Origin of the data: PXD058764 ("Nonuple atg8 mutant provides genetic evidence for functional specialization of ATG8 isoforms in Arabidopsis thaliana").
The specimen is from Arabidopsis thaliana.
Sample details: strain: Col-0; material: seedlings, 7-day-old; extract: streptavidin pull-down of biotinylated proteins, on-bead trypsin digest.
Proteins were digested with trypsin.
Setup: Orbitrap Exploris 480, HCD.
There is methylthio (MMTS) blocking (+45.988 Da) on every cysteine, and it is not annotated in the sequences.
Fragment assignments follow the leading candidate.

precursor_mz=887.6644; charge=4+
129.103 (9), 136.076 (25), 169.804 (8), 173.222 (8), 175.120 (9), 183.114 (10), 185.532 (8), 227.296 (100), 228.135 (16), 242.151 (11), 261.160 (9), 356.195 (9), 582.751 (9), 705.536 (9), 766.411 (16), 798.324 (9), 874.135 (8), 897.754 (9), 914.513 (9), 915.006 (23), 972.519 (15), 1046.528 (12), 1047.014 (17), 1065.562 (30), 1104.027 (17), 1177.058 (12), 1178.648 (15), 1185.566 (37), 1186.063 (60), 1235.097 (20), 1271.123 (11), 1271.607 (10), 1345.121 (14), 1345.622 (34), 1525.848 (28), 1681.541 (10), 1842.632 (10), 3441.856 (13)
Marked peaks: {"y1 +R": 175.120, "y6": 766.411, "y9 +GIE": 1065.562, "y10 +I": 1178.648, "y13 +PHL": 1525.848, "y16(2+) +SSK": 914.513, "y18(2+) +CD": 1046.528, "y19(2+) +D": 1104.027, "y20(2+) +Y": 1185.566, "y21(2+) +V": 1235.097, "y23(2+) +CA": 1345.121, "b2 +LN": 228.135, "b3 +Q": 356.195, "y20-NH3(2+)": 1177.058, "imm. Y": 136.076, "y20(2+)+i": 1186.063, "y23(2+)+i": 1345.622}
Interpretation: LNQDFLQCAVYDCDSSKPHLIGIEYIVSER
Assignment confidence: 90%
Modified residues: only the fixed ones
Formula: C154H239N39O49S4
Precursor error: -0.2 ppm
Bond coverage: 13 of 29
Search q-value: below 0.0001
Neutral mass: 3546.628 Da